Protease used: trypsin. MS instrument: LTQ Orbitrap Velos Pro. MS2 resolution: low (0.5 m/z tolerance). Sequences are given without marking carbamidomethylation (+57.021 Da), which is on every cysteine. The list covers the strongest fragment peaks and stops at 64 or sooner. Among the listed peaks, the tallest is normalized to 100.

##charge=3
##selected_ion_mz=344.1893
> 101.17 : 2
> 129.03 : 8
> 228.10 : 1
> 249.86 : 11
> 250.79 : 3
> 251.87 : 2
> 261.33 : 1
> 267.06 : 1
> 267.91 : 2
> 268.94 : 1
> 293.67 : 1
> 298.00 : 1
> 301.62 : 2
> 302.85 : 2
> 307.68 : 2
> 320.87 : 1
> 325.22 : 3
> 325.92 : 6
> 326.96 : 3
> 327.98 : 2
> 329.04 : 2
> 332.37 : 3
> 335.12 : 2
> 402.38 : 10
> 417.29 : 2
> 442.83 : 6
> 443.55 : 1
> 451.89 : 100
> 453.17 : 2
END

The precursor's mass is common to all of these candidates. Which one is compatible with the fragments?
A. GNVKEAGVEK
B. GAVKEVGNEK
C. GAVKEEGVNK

Choice C, GAVKEEGVNK. Matched b and y ions per candidate: 3 for A, 6 for B and 8 for C.

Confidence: 95%
What each peak is:
m/z 101.17: a2+
m/z 402.38: y7++
m/z 417.29: y4+
m/z 451.89: y8++